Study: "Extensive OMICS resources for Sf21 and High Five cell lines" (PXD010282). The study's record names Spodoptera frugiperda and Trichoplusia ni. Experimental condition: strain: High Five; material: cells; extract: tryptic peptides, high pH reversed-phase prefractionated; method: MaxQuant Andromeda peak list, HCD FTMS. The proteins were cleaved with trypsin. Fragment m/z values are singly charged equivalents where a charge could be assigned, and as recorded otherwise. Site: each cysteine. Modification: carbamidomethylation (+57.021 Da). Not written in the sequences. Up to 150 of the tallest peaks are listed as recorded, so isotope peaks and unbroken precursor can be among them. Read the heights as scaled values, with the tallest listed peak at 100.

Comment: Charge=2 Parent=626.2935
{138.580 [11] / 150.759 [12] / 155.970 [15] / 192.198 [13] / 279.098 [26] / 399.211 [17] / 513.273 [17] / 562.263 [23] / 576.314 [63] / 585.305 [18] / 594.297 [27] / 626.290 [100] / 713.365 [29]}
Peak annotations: y5 = 576.314, y6 = 713.365, b2 = 279.098, precursor-CH4SO++ = 594.297, precursor++ = 626.290
Peptide call: YDLM[Oxidation]HSVNTR
Confidence in the match: fairly high
Other contenders: none close
Molecular formula: C52H82N16O18S | Error: +0.9 ppm | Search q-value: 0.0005 | Source protein: Hydroxysteroid dehydrogenase-like protein 2 (LOC113494723, A0A7E5VKX6)